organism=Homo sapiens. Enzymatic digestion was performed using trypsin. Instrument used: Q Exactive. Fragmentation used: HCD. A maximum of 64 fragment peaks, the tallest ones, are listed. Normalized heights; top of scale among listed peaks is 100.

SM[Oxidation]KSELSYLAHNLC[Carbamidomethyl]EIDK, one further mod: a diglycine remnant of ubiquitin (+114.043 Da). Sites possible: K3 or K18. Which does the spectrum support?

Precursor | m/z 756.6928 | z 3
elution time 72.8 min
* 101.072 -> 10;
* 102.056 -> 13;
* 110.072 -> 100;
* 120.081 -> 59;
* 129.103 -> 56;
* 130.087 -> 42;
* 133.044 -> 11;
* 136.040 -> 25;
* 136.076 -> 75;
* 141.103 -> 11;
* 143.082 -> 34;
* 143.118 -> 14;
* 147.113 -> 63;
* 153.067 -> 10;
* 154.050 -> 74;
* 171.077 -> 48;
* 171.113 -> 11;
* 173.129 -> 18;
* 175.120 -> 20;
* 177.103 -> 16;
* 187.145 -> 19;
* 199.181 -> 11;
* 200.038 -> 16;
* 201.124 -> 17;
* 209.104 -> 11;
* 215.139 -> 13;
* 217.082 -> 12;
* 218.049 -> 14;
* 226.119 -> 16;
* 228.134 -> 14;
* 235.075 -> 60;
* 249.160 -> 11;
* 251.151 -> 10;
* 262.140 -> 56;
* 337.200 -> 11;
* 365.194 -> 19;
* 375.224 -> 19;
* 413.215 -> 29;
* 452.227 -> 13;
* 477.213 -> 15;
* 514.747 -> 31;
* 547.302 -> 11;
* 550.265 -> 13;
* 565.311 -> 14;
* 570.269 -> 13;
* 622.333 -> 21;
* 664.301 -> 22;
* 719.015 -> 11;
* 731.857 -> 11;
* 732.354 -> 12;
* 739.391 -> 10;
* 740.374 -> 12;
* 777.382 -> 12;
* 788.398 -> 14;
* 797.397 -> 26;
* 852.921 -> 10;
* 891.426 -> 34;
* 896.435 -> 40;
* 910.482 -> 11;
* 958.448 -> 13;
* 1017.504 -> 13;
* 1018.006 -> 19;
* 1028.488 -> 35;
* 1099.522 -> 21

Ion(s) y1 at 147.113, y2 at 262.140 and y15 2+ at 896.435: match for K3, no match for K18. The residue carrying it is K3: SM[Oxidation]K[GG]SELSYLAHNLC[Carbamidomethyl]EIDK.

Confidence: secure, 99%
Peak assignments:
mz,ion
110.072,Imm-H
136.076,Imm-Y
147.113,y1
235.075,b2
262.140,y2
129.103,y1-H2O
171.077,b2-CH4SO
130.087,y1-NH3
896.435,y15 2+
1028.488,y8
891.426,y7
514.747,y8 2+
413.215,b3-CH4SO
664.301,y5
1099.522,y9
375.224,y3
1018.006,y16 2+ M+1
365.194,internal HNL
173.129,internal LS-CO
201.124,internal LS
477.213,b3
788.398,y13 2+
228.134,internal NL
1017.504,y16 2+
550.265,y9 2+
102.056,Imm-E
777.382,y6
217.082,internal SE
732.354,y12 2+ M+1
731.857,y12 2+
209.104,internal AH
133.044,Imm-C(cam)
852.921,y14 2+